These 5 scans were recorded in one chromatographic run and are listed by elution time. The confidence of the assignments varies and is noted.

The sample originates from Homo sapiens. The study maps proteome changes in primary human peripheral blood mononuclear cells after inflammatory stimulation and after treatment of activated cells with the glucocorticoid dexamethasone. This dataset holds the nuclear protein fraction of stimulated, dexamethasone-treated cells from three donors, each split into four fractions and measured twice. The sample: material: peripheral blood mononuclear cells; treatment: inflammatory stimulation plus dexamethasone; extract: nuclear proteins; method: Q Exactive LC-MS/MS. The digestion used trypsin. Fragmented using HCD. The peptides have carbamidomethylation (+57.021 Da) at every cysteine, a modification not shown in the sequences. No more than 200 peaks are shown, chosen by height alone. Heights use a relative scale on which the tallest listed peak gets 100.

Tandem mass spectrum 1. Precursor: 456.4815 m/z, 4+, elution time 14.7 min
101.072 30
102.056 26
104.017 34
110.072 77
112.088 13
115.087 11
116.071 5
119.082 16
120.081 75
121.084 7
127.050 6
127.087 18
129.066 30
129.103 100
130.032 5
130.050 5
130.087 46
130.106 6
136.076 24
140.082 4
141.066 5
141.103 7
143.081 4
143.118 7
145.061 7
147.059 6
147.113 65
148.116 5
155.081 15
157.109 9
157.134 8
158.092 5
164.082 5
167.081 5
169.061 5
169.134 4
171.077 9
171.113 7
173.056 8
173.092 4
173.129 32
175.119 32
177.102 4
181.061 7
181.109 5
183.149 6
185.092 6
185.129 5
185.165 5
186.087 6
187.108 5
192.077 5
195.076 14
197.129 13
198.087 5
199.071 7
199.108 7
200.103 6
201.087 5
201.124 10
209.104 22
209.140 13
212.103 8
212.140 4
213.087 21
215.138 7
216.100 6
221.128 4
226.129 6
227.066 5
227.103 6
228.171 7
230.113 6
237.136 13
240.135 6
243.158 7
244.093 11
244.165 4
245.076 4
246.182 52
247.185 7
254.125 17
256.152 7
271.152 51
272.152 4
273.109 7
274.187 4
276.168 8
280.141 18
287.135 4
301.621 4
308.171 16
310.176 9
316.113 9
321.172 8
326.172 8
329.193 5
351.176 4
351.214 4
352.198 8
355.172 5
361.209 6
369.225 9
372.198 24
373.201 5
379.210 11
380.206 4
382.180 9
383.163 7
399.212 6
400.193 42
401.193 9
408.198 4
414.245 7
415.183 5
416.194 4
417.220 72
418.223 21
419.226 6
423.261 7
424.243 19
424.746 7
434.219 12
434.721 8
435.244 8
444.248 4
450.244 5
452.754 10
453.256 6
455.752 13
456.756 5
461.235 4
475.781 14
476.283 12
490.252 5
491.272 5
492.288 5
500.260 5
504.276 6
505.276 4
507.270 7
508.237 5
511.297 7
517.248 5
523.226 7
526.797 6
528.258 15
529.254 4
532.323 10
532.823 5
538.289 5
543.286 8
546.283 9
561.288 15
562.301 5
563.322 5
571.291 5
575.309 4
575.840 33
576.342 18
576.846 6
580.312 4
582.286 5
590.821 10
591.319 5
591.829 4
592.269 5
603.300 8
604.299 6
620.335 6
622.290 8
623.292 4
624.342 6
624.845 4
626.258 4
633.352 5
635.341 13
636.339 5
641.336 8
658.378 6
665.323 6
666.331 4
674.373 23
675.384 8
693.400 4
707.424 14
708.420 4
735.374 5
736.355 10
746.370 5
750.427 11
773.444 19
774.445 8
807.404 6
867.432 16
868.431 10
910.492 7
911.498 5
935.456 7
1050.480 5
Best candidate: RNEQN(deam)GAAAHVIAEDVK (very high, 98%)
Monoisotopic mass: 1821.8969 Da
Matched peaks:
101.07 → imm Q
102.06 → imm E
110.07 → imm H
112.09 → imm R-NH3
129.10 → y1-H2O
130.09 → y1-NH3
147.11 → y1
148.12 → y1 13C
181.11 → y3^2
200.10 → int. GAA
228.17 → y2-H2O
243.16 → a2
244.09 → int. N(deam)GA
246.18 → y2
247.19 → y2 13C
254.13 → b2-NH3
271.15 → b2
272.15 → b2 13C
280.14 → int. AAH
308.17 → int. AHV
316.11 → int. AED
351.18 → int. AAAH
361.21 → y3
372.20 → a3
373.20 → a3 13C
379.21 → int. AAHV
382.18 → b3-H2O
383.16 → b3-NH3
400.19 → b3
401.19 → b3 13C
415.18 → int. AEDV
490.25 → y4
491.27 → y9^2
500.26 → a4
526.80 → y10^2
528.26 → b4
561.29 → y5
590.82 → y12^2
591.32 → y12^2 13C
626.26 → b5-NH3
674.37 → y6
773.44 → y7
774.45 → y7 13C
910.49 → y8
911.50 → y8 13C
1050.48 → b10

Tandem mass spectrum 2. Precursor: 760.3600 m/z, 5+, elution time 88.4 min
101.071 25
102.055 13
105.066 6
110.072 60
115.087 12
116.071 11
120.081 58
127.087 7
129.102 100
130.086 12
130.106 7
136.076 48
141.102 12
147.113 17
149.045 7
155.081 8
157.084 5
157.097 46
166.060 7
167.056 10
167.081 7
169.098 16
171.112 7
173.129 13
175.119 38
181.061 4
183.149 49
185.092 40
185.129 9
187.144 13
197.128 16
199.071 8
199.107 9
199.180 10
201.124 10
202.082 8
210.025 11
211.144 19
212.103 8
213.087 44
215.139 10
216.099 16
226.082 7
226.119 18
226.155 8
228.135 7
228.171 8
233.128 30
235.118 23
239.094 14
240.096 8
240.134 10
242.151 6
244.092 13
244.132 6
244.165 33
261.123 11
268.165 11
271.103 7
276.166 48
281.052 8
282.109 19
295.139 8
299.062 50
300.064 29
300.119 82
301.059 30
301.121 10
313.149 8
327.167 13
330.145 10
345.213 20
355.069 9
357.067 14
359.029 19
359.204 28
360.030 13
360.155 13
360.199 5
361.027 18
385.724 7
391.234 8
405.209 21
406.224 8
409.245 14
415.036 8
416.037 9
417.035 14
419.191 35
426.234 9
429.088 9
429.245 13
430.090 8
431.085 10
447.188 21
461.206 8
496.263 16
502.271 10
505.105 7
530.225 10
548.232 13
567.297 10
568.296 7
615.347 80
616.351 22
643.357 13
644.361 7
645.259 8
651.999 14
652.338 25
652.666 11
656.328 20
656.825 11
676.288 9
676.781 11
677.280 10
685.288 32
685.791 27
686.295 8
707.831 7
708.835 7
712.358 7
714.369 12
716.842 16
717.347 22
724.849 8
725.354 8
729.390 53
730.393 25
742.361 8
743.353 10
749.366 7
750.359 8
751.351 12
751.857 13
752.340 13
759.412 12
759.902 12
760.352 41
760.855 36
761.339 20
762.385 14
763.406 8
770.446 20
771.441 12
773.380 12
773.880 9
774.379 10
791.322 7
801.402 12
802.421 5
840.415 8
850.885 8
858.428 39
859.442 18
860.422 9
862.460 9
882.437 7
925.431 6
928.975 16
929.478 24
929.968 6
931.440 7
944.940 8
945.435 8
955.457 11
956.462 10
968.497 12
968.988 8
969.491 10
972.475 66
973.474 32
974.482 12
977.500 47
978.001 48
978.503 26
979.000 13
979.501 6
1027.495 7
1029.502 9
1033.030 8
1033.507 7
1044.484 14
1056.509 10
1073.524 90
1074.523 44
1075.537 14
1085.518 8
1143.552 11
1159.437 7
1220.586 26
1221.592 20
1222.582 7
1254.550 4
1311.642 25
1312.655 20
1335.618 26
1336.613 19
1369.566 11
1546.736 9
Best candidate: PIDNFSHNQSNDPYSQPPLTPHPAVNESFAHPSR (high, 90%)
Monoisotopic mass: 3796.7618 Da
Matched peaks:
101.07 → imm Q
102.06 → imm E
110.07 → imm H
120.08 → imm F
136.08 → imm Y
175.12 → y1
183.15 → a2
211.14 → b2
268.17 → int. PAV
295.14 → int. SQP-H2O
313.15 → int. SQP
359.20 → y3
409.25 → int. PPLT
496.26 → y4
567.30 → y5
568.30 → y5 13C
643.36 → int. PPLTPH
644.36 → int. PPLTPH 13C
652.00 → y18^3
652.34 → y18^3 13C
652.67 → y18^3 13C2
656.33 → y12^2
656.83 → y12^2 13C
676.29 → b12-H2O^2
676.78 → b12-NH3^2
677.28 → b12-NH3^2 13C
685.29 → b12^2
685.79 → b12^2 13C
686.30 → b12^2 13C2
714.37 → y6
724.85 → y13^2
725.35 → y13^2 13C
773.38 → y14^2
773.88 → y14^2 13C
774.38 → y14^2 13C2
801.40 → y7
928.98 → y17^2
929.48 → y17^2 13C
968.50 → y18-H2O^2
977.50 → y18^2
978.00 → y18^2 13C
978.50 → y18^2 13C2
979.00 → y18^2 13C3
1033.03 → y19-NH3^2
1044.48 → y9
1143.55 → y10
1254.55 → b11
1311.64 → y12
1312.66 → y12 13C
1369.57 → b12

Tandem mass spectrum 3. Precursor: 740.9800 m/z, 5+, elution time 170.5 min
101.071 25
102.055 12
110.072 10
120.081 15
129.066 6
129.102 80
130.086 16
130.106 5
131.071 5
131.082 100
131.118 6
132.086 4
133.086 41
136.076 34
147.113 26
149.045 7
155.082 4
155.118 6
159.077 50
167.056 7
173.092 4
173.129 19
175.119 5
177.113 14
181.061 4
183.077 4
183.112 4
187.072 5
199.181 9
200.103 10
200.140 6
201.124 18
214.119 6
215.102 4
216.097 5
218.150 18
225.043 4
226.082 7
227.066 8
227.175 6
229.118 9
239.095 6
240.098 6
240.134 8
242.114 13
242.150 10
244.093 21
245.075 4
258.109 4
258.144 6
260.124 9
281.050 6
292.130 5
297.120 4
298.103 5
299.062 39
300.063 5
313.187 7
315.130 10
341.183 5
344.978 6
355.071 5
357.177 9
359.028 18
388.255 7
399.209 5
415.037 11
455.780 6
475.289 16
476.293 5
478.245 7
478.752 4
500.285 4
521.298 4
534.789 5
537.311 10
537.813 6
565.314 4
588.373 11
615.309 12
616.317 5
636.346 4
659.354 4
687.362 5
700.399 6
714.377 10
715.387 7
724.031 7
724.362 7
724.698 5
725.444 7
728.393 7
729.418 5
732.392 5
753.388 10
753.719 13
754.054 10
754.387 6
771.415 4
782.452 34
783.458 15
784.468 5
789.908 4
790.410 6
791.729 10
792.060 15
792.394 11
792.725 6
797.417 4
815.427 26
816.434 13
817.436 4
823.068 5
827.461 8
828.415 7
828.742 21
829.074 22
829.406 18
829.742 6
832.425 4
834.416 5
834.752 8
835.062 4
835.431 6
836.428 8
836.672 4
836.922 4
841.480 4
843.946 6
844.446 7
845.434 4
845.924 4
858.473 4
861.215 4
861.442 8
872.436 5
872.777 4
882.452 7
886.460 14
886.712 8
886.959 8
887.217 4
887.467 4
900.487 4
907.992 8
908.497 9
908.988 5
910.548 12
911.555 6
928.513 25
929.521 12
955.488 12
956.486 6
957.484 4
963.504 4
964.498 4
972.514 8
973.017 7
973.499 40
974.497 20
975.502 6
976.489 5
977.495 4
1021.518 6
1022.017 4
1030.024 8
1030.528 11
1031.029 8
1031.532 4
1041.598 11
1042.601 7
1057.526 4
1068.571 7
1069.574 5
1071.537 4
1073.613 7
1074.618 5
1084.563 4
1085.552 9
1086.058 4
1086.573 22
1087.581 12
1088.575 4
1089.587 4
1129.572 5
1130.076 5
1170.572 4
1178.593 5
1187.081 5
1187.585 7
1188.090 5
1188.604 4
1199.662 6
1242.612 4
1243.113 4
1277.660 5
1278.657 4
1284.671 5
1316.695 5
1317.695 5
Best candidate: SATVTRLEDLLQDAQ(deam)DEKEQLNEYKGHLSGLAK (low, 45%); else SATVTRLEDLLQ(deam)DAQDEKEQLNEYKGHLSGLAK (very low, 35%); else SATVTRLEDLLQDAQDEKEQLNEYKGHLSGLAK picked at isotope +1 (very low, 15%)
Matched peaks for the leading candidate:
101.07 → imm Q
102.06 → imm E
110.07 → imm H
129.10 → y1-H2O
130.09 → y1-NH3
130.11 → y1-H2O 13C
131.08 → a2
132.09 → a2 13C
136.08 → imm Y
147.11 → y1
155.08 → int. AT-H2O
159.08 → b2
173.09 → int. AT
187.07 → int. DA
199.18 → int. LL-CO
200.14 → y2-H2O
201.12 → y2-NH3
216.10 → int. QD-CO
218.15 → y2
227.07 → int. ED-H2O
227.18 → int. LL
229.12 → int. DL
240.10 → int. EQ-H2O
240.13 → int. EK-H2O
242.11 → b3-H2O
242.15 → int. LQ
244.09 → int. QD
245.08 → int. ED
258.11 → int. EQ
258.14 → int. EK
260.12 → b3
315.13 → int. QDA
341.18 → b4-H2O
357.18 → int. LQD
388.26 → y4
455.78 → y9^2
475.29 → y5
476.29 → y5 13C
478.25 → b9-H2O^2
500.29 → int. TRLE
534.79 → b10-H2O^2
537.31 → y10^2
537.81 → y10^2 13C
588.37 → y6
782.45 → y8
783.46 → y8 13C
784.47 → y8 13C2
792.06 → y21^3
792.39 → y21^3 13C
792.73 → y21^3 13C2
835.43 → y15-NH3^2
843.95 → y15^2
844.45 → y15^2 13C
858.47 → b8
872.44 → y23^3
872.78 → y23^3 13C
907.99 → y16^2
908.50 → y16^2 13C
910.55 → y9
911.56 → y9 13C
955.49 → b9-H2O
956.49 → b9-H2O 13C
957.48 → b9-H2O 13C2
963.50 → y17-H2O^2
972.51 → y17^2
973.02 → y17^2 13C
973.50 → b9
974.50 → b9 13C
975.50 → b9 13C2
1021.52 → y18-NH3^2
1022.02 → y18-NH3^2 13C
1030.02 → y18^2
1030.53 → y18^2 13C
1031.03 → y18^2 13C2
1031.53 → y18^2 13C3
1068.57 → b10-H2O
1069.57 → b10-H2O 13C
1073.61 → y10
1074.62 → y10 13C
1085.55 → y19-H2O^2
1086.06 → y19-H2O^2 13C
1086.57 → b10
1087.58 → b10 13C
1199.66 → b11
1242.61 → y22-H2O^2
1243.11 → y22-H2O^2 13C
1316.70 → y12
1317.70 → y12 13C

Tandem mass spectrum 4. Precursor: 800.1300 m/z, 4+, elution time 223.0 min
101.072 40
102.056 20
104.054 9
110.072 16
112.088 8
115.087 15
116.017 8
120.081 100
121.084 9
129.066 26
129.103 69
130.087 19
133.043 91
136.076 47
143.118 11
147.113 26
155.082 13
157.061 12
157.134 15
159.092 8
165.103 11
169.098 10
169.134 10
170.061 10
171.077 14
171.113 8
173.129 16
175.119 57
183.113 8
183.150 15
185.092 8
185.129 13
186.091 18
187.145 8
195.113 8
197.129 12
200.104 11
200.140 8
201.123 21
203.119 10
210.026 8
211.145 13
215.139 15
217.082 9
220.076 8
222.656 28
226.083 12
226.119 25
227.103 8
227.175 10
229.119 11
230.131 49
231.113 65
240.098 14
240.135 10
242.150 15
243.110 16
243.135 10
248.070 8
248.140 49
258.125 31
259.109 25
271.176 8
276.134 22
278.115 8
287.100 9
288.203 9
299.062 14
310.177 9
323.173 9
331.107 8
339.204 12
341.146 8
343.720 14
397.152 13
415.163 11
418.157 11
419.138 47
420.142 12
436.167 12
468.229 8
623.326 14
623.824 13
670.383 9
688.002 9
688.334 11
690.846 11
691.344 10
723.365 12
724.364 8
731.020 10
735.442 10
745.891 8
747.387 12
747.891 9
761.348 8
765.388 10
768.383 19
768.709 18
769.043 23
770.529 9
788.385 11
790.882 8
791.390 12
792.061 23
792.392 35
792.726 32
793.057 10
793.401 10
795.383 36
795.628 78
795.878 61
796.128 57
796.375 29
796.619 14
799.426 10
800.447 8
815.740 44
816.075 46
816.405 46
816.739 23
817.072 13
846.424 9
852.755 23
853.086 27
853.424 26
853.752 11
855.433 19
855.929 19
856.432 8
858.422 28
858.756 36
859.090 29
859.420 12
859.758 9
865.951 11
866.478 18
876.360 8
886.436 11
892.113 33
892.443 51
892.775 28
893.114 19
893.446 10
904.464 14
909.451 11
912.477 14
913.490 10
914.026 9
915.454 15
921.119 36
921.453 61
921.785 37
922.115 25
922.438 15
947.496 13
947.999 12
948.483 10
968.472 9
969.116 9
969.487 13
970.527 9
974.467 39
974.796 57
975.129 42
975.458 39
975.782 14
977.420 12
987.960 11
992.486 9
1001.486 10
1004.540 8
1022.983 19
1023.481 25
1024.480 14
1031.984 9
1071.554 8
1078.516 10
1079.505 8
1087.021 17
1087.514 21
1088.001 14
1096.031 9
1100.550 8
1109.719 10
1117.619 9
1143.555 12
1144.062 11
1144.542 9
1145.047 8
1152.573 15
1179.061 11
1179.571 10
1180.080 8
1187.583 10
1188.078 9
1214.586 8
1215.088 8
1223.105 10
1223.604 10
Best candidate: QFCSTQAALQAMEREAEQMGNELERLR picked at isotope +1 (high, 90%)
Monoisotopic mass: 3195.4860 Da
Matched peaks:
101.07 → a1
102.06 → imm E
104.05 → imm M
112.09 → imm R-NH3
120.08 → imm F
121.08 → imm F 13C
133.04 → imm C(cam)
157.13 → int. AL-CO
175.12 → y1
185.13 → int. AL
200.10 → int. QA
215.14 → int. EL-CO
220.08 → int. CS-CO
222.66 → y3^2
242.15 → int. LQ
243.14 → int. EL
248.07 → int. CS
248.14 → a2
258.13 → b2-H2O
259.11 → b2-NH3
271.18 → y2-NH3
276.13 → b2
288.20 → y2
343.72 → y5^2
418.16 → b3-H2O
419.14 → b3-NH3
420.14 → b3-NH3 13C
436.17 → b3
623.33 → y10^2
623.82 → y10^2 13C
688.00 → y17^3
688.33 → y17^3 13C
723.37 → y12^2
768.38 → y19^3
792.06 → y20^3
792.39 → y20^3 13C
792.73 → y20^3 13C2
793.06 → y20^3 13C3
795.38 → prec-H2O^4
795.63 → prec-NH3^4
795.88 → prec-NH3^4 13C
796.13 → prec-NH3^4 13C2
796.38 → prec-NH3^4 13C3
815.74 → y21^3
816.08 → y21^3 13C
816.41 → y21^3 13C2
816.74 → y21^3 13C3
858.42 → y22^3
858.76 → y22^3 13C
859.09 → y22^3 13C2
859.42 → y22^3 13C3
876.36 → b8-H2O
892.11 → y23^3
892.44 → y23^3 13C
892.78 → y23^3 13C2
893.11 → y23^3 13C3
921.12 → y24^3
921.45 → y24^3 13C
921.79 → y24^3 13C2
922.12 → y24^3 13C3
974.47 → y25^3
974.80 → y25^3 13C
975.13 → y25^3 13C2
975.46 → y25^3 13C3
1022.98 → y17-NH3^2
1023.48 → y17-NH3^2 13C
1087.02 → y18-NH3^2
1087.51 → y18-NH3^2 13C
1100.55 → y9-NH3
1143.56 → y19-NH3^2
1144.06 → y19-NH3^2 13C
1187.58 → y20^2
1188.08 → y20^2 13C
1214.59 → y21-NH3^2
1215.09 → y21-NH3^2 13C
1223.11 → y21^2
1223.60 → y21^2 13C

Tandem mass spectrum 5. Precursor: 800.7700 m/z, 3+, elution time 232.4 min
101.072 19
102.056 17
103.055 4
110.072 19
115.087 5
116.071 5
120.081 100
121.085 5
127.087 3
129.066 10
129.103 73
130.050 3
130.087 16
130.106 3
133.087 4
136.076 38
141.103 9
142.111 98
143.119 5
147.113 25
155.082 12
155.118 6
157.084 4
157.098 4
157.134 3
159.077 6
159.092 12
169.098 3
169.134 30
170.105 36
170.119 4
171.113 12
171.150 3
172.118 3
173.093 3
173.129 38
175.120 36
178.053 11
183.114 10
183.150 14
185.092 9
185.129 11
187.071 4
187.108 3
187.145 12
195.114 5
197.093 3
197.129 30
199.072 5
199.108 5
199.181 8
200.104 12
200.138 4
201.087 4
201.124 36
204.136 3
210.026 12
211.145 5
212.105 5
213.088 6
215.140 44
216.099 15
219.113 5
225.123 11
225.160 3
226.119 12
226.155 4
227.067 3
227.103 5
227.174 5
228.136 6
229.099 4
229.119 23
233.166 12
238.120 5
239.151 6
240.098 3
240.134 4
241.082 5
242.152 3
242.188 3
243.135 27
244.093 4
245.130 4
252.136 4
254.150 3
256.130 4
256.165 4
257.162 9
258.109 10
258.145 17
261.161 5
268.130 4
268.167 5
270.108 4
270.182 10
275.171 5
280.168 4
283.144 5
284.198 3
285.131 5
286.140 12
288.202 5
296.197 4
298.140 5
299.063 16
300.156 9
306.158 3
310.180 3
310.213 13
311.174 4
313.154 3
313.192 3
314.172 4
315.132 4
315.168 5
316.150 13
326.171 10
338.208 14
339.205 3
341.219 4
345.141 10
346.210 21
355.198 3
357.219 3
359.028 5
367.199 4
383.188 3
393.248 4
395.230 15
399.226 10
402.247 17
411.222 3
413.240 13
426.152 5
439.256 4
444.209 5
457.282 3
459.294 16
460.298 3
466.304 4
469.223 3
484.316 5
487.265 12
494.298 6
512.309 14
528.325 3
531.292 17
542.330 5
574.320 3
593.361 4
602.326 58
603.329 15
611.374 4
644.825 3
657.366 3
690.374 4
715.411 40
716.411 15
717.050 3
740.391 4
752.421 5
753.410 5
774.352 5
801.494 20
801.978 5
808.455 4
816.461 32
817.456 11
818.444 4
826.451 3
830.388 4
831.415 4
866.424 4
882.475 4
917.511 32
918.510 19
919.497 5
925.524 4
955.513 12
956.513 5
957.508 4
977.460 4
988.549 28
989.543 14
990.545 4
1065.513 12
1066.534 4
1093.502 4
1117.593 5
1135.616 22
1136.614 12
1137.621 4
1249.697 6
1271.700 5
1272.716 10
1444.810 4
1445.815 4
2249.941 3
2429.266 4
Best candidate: EIIGVVSQEPVLFATTIAENIR picked at isotope +1 (low, 45%); else EIIGVVSQ(deam)EPVLFATTIAENIR (low, 40%)
The 1 Da shift has two readings: isotope or deamidation.
Matched peaks for the leading candidate:
101.07 → imm Q
102.06 → a1
120.08 → imm F
121.09 → imm F 13C
175.12 → y1
215.14 → a2
225.12 → b2-H2O
243.14 → b2
256.17 → int. GVV
270.18 → int. IGV
284.20 → int. IIG
288.20 → y2
310.21 → int. PVL
314.17 → int. IAE
315.13 → int. AEN
315.17 → int. VSQ
326.17 → int. EPV
338.21 → b3-H2O
345.14 → int. SQE
395.23 → b4-H2O
402.25 → y3
413.24 → b4
439.26 → int. EPVL
444.21 → int. VSQE
457.28 → int. PVLF
484.32 → a5
494.30 → b5-H2O
512.31 → b5
531.29 → y4
593.36 → b6-H2O
602.33 → y5
603.33 → y5 13C
611.37 → b6
715.41 → y6
716.41 → y6 13C
808.46 → b8-H2O
816.46 → y7
917.51 → y8
918.51 → y8 13C
955.51 → b9
956.51 → b9 13C
957.51 → b9 13C2
988.55 → y9
989.54 → y9 13C
990.55 → y9 13C2
1117.59 → y10-H2O
1135.62 → y10
1136.61 → y10 13C
1137.62 → y10 13C2
1444.81 → y13
1445.82 → y13 13C